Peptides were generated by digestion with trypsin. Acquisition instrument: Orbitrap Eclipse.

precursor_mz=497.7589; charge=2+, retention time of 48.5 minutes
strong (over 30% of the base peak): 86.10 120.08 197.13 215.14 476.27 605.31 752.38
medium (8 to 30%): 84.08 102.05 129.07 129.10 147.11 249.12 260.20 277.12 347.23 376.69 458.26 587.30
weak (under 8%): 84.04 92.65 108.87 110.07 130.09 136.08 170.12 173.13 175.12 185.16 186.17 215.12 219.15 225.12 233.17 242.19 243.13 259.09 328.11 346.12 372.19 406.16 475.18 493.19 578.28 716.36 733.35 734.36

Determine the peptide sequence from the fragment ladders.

The precursor ion at m/z 497.7589 carries charge 2+, so its neutral mass is 993.503 Da.

y series, read from the C-terminus, starting from water plus a proton (19.018):
y1 147.11: +128.09 = K
y2 260.20: +113.09 = L/I
y3 347.23: +87.03 = S
y4 476.27: +129.04 = E
y5 605.31: +129.04 = E
y6 752.38: +147.07 = F
How far from the last y ion to MH+? 242.13 = a gap that may be E + L/I, or K + N (this step gives no order)

Result: (242.13 Da)FEESLK, incomplete where a mass is shown. Mass does not tell L from I, so L stands for either.

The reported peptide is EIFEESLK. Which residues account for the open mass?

242.13: EI, 242.127 by calculation
Total: 993.502 Da calculated, 993.503 Da from the precursor.

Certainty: 99%
Fragment matches: 84.04 [E-H2O immonium] | 84.08 [K-NH3 immonium] | 86.10 [L/I immonium] | 102.05 [a1] | 120.08 [F immonium] | 129.10 [y1-H2O] | 130.09 [y1-NH3] | 147.11 [y1] | 215.14 [a2] | 225.12 [b2-H2O] | 242.19 [y2-H2O] | 243.13 [b2] | 249.12 [int(FE-CO)] | 259.09 [int(EE)] | 260.20 [y2] | 277.12 [int(FE)] | 328.11 [int(EES-H2O)] | 346.12 [int(EES)] | 347.23 [y3] | 372.19 [b3-H2O] | 376.69 [y6(2+)] | 406.16 [int(FEE)] | 458.26 [y4-H2O] | 476.27 [y4] | 493.19 [int(FEES)] | 587.30 [y5-H2O] | 605.31 [y5] | 752.38 [y6]